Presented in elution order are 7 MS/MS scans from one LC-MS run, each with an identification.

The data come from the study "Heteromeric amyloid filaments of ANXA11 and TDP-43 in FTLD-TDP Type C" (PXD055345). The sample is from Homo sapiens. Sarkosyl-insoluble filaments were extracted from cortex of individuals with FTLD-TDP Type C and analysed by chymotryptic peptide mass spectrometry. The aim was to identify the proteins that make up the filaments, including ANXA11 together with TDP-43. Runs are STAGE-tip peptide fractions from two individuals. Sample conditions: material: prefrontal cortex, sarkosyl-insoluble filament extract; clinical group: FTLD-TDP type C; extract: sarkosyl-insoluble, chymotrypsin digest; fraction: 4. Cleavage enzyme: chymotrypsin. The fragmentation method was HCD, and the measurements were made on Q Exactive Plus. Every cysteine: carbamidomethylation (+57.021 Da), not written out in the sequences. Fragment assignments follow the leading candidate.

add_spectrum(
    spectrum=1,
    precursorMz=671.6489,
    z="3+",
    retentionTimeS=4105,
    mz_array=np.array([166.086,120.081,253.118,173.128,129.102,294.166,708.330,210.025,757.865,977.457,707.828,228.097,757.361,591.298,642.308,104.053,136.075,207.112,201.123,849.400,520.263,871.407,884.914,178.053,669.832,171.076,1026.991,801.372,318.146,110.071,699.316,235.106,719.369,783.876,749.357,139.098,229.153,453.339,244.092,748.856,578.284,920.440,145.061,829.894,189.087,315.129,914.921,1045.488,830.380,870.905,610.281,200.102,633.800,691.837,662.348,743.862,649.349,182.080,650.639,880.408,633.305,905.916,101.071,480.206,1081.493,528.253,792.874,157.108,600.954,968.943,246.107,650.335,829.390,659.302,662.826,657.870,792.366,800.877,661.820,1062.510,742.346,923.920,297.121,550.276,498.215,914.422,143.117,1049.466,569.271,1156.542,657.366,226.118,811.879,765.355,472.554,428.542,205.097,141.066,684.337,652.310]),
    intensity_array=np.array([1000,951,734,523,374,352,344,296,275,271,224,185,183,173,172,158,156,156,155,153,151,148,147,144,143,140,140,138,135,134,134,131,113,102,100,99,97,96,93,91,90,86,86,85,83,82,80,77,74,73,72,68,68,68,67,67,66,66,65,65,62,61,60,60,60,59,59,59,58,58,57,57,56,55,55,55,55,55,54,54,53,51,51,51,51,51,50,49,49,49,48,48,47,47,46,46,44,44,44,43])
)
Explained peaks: y1 +F at 166.086 | y2 +S at 253.118 | y5 +SGT at 498.215 | b2 +RH at 294.166 | b4 +PE at 520.263 | b5 +A at 591.298 | b10 2+ at 578.284 | b11 2+ +Q at 642.308 | b12 2+ +M at 707.828 | b13 2+ +V at 757.361 | b14 2+ +S at 800.877 | b15 2+ +G at 829.390 | y2-H2O at 235.106 | y5-H2O at 480.206 | b10-H2O 2+ at 569.271 | b11-H2O 2+ at 633.305 | b11-NH3 2+ at 633.800 | b12-NH3 2+ at 699.316 | b14-NH3 2+ at 792.366 | b16-H2O 2+ at 870.905 | b16-NH3 2+ at 871.407 | b17-H2O 2+ at 914.422 | b17-NH3 2+ at 914.921 | int. SG at 145.061 | int. TS-H2O at 171.076 | int. TS at 189.087 | int. SGT-H2O at 228.097 | int. DQ at 244.092 | int. SGT at 246.107 | int. MVS at 318.146 | imm(Q) at 101.071 | imm(M) at 104.053 | imm(H) at 110.071 | imm(F) at 120.081 | b12 2+ 13C at 708.330 | b13 2+ 13C at 757.865 | b14-NH3 2+ 13C at 792.874 | b14 2+ 13C at 801.372 | b15 2+ 13C at 829.894
Top candidate: RHPEAKSSFDQMVSGTSF at M+2
Confidence: secure, 99%
From protein: 2-oxoglutarate dehydrogenase-like, mitochondrial (OGDHL, Q9ULD0)
Protein positions: 850-867

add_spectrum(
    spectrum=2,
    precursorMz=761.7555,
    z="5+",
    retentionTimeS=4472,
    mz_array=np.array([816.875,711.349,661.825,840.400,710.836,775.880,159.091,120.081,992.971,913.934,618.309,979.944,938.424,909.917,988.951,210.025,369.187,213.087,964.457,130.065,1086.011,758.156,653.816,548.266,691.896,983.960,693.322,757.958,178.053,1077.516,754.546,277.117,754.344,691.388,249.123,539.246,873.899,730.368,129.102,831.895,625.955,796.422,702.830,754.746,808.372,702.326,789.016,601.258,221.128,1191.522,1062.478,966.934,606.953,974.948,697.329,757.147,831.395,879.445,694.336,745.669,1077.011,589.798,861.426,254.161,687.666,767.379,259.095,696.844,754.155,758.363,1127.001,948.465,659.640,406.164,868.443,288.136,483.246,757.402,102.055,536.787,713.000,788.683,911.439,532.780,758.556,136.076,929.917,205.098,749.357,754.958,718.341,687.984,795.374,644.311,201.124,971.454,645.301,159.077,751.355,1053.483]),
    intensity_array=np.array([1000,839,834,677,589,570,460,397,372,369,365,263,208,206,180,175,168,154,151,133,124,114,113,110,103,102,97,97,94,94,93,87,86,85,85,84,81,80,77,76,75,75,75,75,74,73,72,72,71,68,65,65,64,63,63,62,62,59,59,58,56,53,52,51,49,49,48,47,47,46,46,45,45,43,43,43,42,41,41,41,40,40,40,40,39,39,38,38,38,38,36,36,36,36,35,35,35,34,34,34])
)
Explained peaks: y8 2+ at 483.246 | y9 2+ +V at 532.780 | y10 2+ +N at 589.798 | y11 2+ +G at 618.309 | y12 2+ +S at 661.825 | y14 2+ +EV at 775.880 | y15 2+ +E at 840.400 | y16 2+ +F at 913.934 | y17 2+ +T at 964.457 | y18 2+ +G at 992.971 | y19 2+ +W at 1086.011 | b2 +RP at 254.161 | b3 +D at 369.187 | b7 at 697.329 | b8 +G at 754.344 | b11 2+ +NAR at 548.266 | b13 2+ +PN at 653.816 | b14 2+ +N at 710.836 | b16 2+ +PD at 816.875 | b17 2+ +W at 909.917 | b17 3+ at 606.953 | b18 2+ +G at 938.424 | b18 3+ at 625.955 | b19 2+ +T at 988.951 | b19 3+ at 659.640 | b20 2+ +F at 1062.478 | b21 2+ +E at 1127.001 | b22 2+ +E at 1191.522 | y7-NH3 at 861.426 | y15-H2O 2+ at 831.395 | y15-NH3 2+ at 831.895 | y18-H2O 2+ at 983.960 | y19-H2O 2+ at 1077.011 | b11-H2O at 1077.516 | b13-NH3 2+ at 645.301 | b14-NH3 2+ at 702.326 | b16-NH3 2+ at 808.372 | b18-NH3 2+ at 929.917 | b19-H2O 2+ at 979.944 | b20-H2O 2+ at 1053.483 | precursor-NH3 5+ at 757.958 | int. GT at 159.077 | int. PD at 213.087 | int. TF-CO at 221.128 | int. TF at 249.123 | int. FE at 277.117 | imm(E) at 102.055 | imm(F) at 120.081 | imm(Y) at 136.076 | imm(W) at 159.091 | b14-NH3 2+ 13C at 702.830 | precursor-NH3 5+ 13C at 758.156 | precursor-NH3 5+ 13C2 at 758.363
Top candidate: RPDSPGSGNARPNNPDWGTFEEVSGNVSPGTRREY at M+2
Confidence: secure, 99%
From protein: Fibrinogen alpha chain (FGA, P02671)
Protein positions: 394-428

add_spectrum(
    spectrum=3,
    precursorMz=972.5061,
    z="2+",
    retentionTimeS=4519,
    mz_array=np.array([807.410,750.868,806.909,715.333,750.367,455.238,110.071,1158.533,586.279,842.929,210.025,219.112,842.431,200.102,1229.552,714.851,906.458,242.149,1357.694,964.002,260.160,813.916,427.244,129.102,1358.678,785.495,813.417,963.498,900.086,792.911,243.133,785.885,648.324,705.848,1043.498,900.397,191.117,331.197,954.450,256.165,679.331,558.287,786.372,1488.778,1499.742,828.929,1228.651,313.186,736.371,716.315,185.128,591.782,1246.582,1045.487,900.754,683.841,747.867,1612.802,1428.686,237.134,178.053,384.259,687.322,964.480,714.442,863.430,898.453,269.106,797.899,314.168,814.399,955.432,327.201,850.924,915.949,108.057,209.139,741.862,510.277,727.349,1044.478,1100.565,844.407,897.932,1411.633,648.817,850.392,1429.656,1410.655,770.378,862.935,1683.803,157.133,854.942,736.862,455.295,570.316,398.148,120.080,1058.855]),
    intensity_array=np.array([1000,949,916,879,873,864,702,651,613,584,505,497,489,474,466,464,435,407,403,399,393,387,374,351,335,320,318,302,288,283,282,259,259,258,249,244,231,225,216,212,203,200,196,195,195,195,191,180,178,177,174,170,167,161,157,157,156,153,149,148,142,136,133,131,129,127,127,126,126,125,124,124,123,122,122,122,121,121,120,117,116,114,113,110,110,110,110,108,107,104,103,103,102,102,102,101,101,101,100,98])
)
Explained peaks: y2 +QL at 260.160 | y3 +A at 331.197 | y7 at 714.442 | y8 +A at 785.495 | y14 at 1488.778 | y15 2+ +H at 813.417 | b2 +AF at 219.112 | b4 +VH at 455.238 | b5 +M at 586.279 | b9 at 1043.498 | b10 +D at 1158.533 | b11 +A at 1229.552 | b12 2+ +K at 679.331 | b13 +A at 1428.686 | b13 2+ at 714.851 | b14 +A at 1499.742 | b14 2+ at 750.367 | b15 +I at 1612.802 | b15 2+ at 806.909 | b16 2+ +A at 842.431 | b17 2+ +Q at 906.458 | y2-H2O at 242.149 | y2-NH3 at 243.133 | y3-H2O at 313.186 | y3-NH3 at 314.168 | y14-NH3 2+ at 736.371 | b8-H2O at 954.450 | b8-NH3 at 955.432 | b13-H2O 2+ at 705.848 | b14-NH3 2+ at 741.862 | b15-H2O 2+ at 797.899 | b17-NH3 2+ at 897.932 | a2 at 191.117 | a4 at 427.244 | a5 at 558.287 | precursor-NH3 2+ at 963.498 | int. AI-CO at 157.133 | int. AI at 185.128 | int. AQ at 200.102 | int. VH-CO at 209.139 | int. VH at 237.134 | int. AAI at 256.165 | int. HM at 269.106 | int. AAIA at 327.201 | int. KAAI at 384.259 | int. HME at 398.148 | imm(H) at 110.071 | imm(F) at 120.080 | b14 2+ 13C at 750.868 | b15 2+ 13C at 807.410 | y15 2+ 13C at 813.916 | b16 2+ 13C at 842.929 | precursor-NH3 2+ 13C at 964.002
Top candidate: AFVHMEKEADAKAAIAQL at M+1
Confidence: secure, 99%
From protein: RNA-binding protein 14 (RBM14, Q96PK6)
Protein positions: 115-132

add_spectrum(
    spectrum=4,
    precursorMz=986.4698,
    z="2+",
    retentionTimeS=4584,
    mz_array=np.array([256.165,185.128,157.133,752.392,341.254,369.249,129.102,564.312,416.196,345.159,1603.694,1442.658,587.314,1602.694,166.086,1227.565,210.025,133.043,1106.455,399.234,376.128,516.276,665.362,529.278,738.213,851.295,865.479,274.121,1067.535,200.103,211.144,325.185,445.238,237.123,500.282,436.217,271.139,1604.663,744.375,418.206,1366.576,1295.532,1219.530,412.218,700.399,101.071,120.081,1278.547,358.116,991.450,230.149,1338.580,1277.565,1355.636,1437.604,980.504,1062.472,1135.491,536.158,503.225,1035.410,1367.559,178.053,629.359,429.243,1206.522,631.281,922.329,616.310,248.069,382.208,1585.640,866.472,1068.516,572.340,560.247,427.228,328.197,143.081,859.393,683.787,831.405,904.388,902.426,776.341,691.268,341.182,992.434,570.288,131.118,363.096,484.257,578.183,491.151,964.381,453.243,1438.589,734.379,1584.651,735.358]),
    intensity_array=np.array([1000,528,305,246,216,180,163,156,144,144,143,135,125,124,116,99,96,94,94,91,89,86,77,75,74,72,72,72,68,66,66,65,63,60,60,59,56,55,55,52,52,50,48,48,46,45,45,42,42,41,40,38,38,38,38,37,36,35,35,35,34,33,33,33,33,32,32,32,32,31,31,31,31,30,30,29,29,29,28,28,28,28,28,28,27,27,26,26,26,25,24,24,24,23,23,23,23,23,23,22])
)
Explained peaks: y1 +F at 166.086 | y2 +A at 237.123 | y4 +QA at 436.217 | y5 +K at 564.312 | y6 +T at 665.362 | y7 +S at 752.392 | y8 +I at 865.479 | y9 +D at 980.504 | y10 +S at 1067.535 | y11 +C at 1227.565 | y12 +Q at 1355.636 | y13 +S at 1442.658 | y14 +C at 1602.694 | b2 +AL at 185.128 | b3 +A at 256.165 | b4 +I at 369.249 | b5 +C at 529.278 | b6 +S at 616.310 | b7 +Q at 744.375 | b10 +CSD at 1106.455 | b11 +I at 1219.530 | y4-H2O at 418.206 | y7-H2O at 734.379 | y7-NH3 at 735.358 | y14-NH3 at 1585.640 | b16-NH3 2+ at 859.393 | a2 at 157.133 | a4 at 341.254 | int. AA at 143.081 | int. QA at 200.103 | int. TK at 230.149 | int. CS at 248.069 | int. QAA at 271.139 | int. IC at 274.121 | int. KQA at 328.197 | int. AIC at 345.159 | int. CSQ-H2O at 358.116 | int. CSD at 363.096 | int. CSQ at 376.128 | int. KQAA at 399.234 | int. TKQA at 429.243 | int. STKQ at 445.238 | int. QCSD at 491.151 | int. CSQC at 536.158 | imm(Q) at 101.071 | imm(F) at 120.081 | imm(C(cam)) at 133.043 | y14 13C at 1603.694
Top candidate: ALAICSQCSDISTKQAAF at M+1
Confidence: secure, 99%
From protein: RNA-binding protein RO60 (RO60, P10155)
Protein positions: 95-112

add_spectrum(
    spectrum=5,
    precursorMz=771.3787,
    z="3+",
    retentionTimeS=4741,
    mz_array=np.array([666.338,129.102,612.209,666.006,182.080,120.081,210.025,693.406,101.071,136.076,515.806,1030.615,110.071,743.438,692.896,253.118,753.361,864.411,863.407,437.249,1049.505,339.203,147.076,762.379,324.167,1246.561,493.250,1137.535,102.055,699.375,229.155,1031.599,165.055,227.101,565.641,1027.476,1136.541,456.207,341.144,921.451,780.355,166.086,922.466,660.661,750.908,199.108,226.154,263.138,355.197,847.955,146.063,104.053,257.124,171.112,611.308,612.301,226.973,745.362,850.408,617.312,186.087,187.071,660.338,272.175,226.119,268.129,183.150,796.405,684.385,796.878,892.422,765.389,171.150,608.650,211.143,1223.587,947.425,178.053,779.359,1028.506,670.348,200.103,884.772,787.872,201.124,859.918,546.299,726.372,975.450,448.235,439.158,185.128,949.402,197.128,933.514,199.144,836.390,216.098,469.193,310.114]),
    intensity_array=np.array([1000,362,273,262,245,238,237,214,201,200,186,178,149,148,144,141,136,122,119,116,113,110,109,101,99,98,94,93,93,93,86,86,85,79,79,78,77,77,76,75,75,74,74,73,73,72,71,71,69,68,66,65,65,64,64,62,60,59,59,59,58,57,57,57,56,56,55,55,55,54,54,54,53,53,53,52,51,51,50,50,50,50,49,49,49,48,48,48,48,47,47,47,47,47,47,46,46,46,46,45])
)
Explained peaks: y1 +Y at 182.080 | y2 +A at 253.118 | b2 +AN at 186.087 | b5 +GIH at 493.250 | b7 +PY at 753.361 | b8 +P at 850.408 | b9 +A at 921.451 | b10 +Q at 1049.505 | b11 +S at 1136.541 | b12 2+ +P at 617.312 | b16-NH3 2+ at 787.872 | b17-NH3 2+ at 836.390 | b18-H2O 2+ at 892.422 | imm(Q) at 101.071 | imm(H) at 110.071 | imm(Y) at 136.076 | b11 13C at 1137.535
Top candidate: ANGIHPYPAQSPTAADPLQQAY at M+2
Confidence: probable, 90%
From protein: CUGBP Elav-like family member 4 (CELF4, Q9BZC1)
Protein positions: 359-380

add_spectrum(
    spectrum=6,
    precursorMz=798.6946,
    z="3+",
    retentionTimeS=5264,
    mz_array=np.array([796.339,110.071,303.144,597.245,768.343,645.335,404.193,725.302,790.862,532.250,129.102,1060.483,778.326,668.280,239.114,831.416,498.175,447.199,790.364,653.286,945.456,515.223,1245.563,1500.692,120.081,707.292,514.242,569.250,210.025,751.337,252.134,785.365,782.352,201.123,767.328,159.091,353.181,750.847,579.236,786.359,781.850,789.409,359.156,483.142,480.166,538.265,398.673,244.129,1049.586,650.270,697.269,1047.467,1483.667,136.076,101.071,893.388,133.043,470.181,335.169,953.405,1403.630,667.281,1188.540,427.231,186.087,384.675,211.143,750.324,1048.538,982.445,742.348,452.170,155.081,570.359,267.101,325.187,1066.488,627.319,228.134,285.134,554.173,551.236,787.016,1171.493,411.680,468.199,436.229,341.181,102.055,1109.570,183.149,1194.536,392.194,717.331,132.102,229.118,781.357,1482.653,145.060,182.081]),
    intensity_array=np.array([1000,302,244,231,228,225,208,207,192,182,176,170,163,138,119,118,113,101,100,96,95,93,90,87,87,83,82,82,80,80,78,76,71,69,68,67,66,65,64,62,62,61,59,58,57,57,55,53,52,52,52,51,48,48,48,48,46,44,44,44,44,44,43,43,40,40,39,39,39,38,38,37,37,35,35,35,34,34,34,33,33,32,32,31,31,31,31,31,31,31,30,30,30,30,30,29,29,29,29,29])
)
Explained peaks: y2 +HF at 303.144 | y3 +T at 404.193 | y4 +Q at 532.250 | y5 +L at 645.335 | y6 +W at 831.416 | y7 +N at 945.456 | y8 +D at 1060.483 | y9 +Q at 1188.540 | y10 +G at 1245.563 | y12 +GT at 1403.630 | y13 +P at 1500.692 | y13 2+ at 750.847 | b4 at 498.175 | b5 +V at 597.245 | b6 +A at 668.280 | b7 +G at 725.302 | b8 +A at 796.339 | b8 2+ at 398.673 | b9 +P at 893.388 | b9 2+ at 447.199 | b11 +PG at 1047.467 | y2-H2O at 285.134 | y4-H2O at 514.242 | y4-NH3 at 515.223 | y5-H2O at 627.319 | y13-NH3 at 1483.667 | y14-H2O 2+ at 790.364 | y14-NH3 2+ at 790.862 | b4-H2O at 480.166 | b5-H2O at 579.236 | b6-H2O at 650.270 | b7-H2O at 707.292 | b8-H2O at 778.326 | a1 at 102.055 | a4 at 470.181 | a5 at 569.250 | a8 at 768.343 | int. PG at 155.081 | int. GQ at 186.087 | int. VAG at 228.134 | int. TH at 239.114 | int. PPG at 252.134 | int. PPGT at 353.181 | int. ACHV at 468.199 | int. PPGTGQ at 538.265 | imm(Q) at 101.071 | imm(H) at 110.071 | imm(F) at 120.081 | imm(C(cam)) at 133.043 | imm(W) at 159.091
Top candidate: EACHVAGAPPGTGQDNWLQTHF at M+1
Confidence: secure, 99%
From protein: Ephrin type-B receptor 6 (EPHB6, O15197)
Protein positions: 73-94

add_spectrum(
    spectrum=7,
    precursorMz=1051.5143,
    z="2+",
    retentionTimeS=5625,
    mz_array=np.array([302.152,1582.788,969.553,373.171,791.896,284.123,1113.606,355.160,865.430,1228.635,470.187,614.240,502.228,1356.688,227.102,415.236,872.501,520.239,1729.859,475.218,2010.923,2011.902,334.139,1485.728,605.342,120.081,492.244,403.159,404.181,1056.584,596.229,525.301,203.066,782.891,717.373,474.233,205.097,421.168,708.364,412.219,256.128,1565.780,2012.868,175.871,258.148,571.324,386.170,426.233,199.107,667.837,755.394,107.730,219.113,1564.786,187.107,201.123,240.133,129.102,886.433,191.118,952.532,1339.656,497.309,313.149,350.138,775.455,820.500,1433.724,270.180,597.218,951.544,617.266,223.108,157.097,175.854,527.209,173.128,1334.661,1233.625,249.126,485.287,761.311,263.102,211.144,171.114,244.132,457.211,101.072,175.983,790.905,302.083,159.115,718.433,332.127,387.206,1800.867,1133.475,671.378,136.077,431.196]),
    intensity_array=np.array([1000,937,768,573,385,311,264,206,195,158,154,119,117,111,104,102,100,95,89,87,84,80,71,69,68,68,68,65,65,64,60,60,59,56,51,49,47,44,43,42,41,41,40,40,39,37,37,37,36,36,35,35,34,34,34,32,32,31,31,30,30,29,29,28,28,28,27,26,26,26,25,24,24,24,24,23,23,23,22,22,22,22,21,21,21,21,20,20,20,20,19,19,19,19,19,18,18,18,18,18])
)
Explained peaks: y2 +VM at 249.126 | y5 +RVT at 605.342 | y6 +L at 718.433 | y7 +G at 775.455 | y8 +P at 872.501 | y9 +P at 969.553 | y10 +S at 1056.584 | y11 +G at 1113.606 | y12 +D at 1228.635 | y13 +Q at 1356.688 | y14 +E at 1485.728 | y15 +P at 1582.788 | y15 2+ at 791.896 | y16 +F at 1729.859 | y16 2+ at 865.430 | b2 +DS at 203.066 | b4 +VA at 373.171 | b5 +F at 520.239 | b11 at 1133.475 | y9-H2O at 951.544 | y9-NH3 at 952.532 | y13-NH3 at 1339.656 | y15-H2O at 1564.786 | y15-H2O 2+ at 782.891 | b3-H2O at 284.123 | b4-H2O at 355.160 | b5-H2O at 502.228 | a5 at 492.244 | int. VA at 171.114 | int. VT-CO at 173.128 | int. SV at 187.107 | int. AF-CO at 191.118 | int. PE-CO at 199.107 | int. VT at 201.123 | int. AF at 219.113 | int. PE at 227.102 | int. VAFP at 415.236 | int. PEQD at 470.187 | int. PEQDG at 527.209 | int. PEQDGS at 614.240 | imm(F) at 120.081 | y15-H2O 13C at 1565.780
Top candidate: DSVAFPEQDGSPPGLRVTVM
Confidence: secure, 99%
Error: -0.5 ppm
From protein: Protoporphyrinogen oxidase (PPOX, P50336)
Protein positions: 349-368